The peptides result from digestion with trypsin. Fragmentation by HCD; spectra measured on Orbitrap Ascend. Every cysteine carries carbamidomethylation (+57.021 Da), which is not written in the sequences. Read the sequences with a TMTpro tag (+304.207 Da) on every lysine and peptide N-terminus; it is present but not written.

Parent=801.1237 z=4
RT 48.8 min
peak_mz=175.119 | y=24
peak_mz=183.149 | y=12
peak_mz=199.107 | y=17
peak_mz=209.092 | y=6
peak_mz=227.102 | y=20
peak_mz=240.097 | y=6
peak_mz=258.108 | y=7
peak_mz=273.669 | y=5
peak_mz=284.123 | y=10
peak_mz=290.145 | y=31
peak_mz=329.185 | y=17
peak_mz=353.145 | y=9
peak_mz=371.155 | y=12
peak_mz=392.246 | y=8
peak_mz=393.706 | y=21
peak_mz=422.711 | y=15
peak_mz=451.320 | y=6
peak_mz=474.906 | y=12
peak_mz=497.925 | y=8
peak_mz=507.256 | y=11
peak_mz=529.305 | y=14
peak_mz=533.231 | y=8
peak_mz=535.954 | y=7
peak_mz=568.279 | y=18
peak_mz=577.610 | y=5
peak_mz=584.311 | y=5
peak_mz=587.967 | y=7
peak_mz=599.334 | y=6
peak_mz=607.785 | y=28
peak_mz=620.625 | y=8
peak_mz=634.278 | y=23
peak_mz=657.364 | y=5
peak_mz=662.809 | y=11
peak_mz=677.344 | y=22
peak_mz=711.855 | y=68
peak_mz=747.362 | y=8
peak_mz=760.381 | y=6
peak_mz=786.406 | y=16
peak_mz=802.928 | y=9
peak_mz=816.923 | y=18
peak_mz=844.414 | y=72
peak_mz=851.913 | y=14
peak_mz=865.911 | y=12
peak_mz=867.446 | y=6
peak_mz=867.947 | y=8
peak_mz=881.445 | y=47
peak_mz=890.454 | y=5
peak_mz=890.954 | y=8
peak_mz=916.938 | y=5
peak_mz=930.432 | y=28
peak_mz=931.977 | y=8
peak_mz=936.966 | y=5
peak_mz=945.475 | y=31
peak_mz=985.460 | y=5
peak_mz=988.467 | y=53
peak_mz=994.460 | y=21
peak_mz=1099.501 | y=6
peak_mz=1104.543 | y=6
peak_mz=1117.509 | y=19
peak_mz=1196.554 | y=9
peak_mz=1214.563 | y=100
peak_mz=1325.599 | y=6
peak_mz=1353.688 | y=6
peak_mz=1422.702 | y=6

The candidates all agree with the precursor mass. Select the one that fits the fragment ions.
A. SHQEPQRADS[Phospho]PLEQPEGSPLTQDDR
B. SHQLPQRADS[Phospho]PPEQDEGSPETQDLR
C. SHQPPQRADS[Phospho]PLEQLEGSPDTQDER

Candidate A: SHQEPQRADS[Phospho]PLEQPEGSPLTQDDR.

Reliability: very strong, 99%
Labelled peaks:
* 175.119 = y1
* 199.107 = int. EP-CO
* 209.092 = int. EP-H2O
* 227.102 = int. EP
* 240.097 = int. QE-H2O
* 258.108 = int. QE
* 284.123 = int. PEG
* 290.145 = y2
* 329.185 = b3++
* 371.155 = int. PEGS
* 392.246 = b1
* 393.706 = b4++
* 422.711 = y7++
* 529.305 = b2
* 533.231 = y4
* 568.279 = int. PQRAD
* 577.610 = b12+++
* 584.311 = b7++
* 607.785 = y11++
* 620.625 = b13+++
* 634.278 = y5
* 657.364 = b3
* 662.809 = y12-H2O++
* 677.344 = b9++
* 711.855 = b10-H3PO4++
* 747.362 = y6
* 760.381 = b11-H3PO4++
* 786.406 = b4
* 816.923 = b12-H3PO4++
* 844.414 = y7
* 865.911 = b12++
* 881.445 = b13-H3PO4++
* 930.432 = b13++
* 945.475 = b14-H3PO4++
* 985.460 = b14-H2O++
* 988.467 = y9
* 994.460 = b14++
* 1099.501 = y10-H2O
* 1117.509 = y10
* 1196.554 = y11-H2O
* 1214.563 = y11
* 1325.599 = y12-NH3
* 1353.688 = b9
* 1422.702 = b10-H3PO4